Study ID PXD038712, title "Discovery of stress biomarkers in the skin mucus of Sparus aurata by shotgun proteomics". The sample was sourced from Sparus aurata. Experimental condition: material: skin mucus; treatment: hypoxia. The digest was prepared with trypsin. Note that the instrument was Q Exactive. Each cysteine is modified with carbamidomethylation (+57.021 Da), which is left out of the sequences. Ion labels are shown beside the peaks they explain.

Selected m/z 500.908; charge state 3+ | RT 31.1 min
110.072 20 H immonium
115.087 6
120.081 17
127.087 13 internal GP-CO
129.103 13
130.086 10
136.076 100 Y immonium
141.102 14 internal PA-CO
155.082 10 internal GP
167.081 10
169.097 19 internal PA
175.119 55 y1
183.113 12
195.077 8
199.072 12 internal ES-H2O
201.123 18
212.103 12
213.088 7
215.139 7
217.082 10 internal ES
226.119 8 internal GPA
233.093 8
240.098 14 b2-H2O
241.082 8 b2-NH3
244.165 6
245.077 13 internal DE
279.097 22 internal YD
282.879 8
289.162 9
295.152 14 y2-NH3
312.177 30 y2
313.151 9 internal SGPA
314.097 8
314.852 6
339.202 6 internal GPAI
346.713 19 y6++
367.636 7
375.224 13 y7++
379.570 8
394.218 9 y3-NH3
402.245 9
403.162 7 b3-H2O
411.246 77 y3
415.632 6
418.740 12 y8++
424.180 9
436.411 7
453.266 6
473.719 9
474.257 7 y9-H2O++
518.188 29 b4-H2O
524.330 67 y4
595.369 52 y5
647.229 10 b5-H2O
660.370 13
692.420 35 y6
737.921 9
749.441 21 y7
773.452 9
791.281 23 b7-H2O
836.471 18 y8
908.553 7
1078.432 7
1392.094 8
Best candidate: QEYDESGPAIVHR (99%)
Bonds covered: 8 of 12
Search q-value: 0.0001